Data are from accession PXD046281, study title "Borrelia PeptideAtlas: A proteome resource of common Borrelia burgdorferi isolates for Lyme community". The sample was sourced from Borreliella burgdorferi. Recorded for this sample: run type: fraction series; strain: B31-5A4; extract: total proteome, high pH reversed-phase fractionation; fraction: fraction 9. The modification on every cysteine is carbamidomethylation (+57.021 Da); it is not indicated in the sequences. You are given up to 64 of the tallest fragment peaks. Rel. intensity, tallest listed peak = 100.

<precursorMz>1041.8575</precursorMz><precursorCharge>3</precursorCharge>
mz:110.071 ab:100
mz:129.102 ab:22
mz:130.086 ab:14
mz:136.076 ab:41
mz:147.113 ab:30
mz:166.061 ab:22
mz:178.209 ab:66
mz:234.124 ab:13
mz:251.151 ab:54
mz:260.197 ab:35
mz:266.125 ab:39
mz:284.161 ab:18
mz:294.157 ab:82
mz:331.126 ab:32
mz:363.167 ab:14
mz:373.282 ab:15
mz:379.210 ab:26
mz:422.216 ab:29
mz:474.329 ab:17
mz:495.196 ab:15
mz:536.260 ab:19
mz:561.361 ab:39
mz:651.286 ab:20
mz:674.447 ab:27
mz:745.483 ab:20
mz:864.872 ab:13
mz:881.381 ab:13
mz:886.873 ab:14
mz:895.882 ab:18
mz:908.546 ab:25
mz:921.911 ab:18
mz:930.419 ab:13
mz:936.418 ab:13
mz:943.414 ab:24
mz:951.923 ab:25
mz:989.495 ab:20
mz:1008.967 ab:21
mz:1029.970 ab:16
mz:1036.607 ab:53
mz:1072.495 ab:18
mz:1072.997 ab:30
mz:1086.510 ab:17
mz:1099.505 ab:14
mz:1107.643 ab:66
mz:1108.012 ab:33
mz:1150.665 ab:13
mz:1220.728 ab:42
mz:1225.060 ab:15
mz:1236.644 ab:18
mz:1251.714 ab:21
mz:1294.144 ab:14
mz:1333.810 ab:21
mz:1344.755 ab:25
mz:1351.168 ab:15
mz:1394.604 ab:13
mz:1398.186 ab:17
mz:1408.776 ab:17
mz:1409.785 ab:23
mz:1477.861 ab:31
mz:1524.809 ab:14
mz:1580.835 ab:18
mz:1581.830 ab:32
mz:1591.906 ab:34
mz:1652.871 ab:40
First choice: no peptide assigned
Observed mass: 3122.551 Da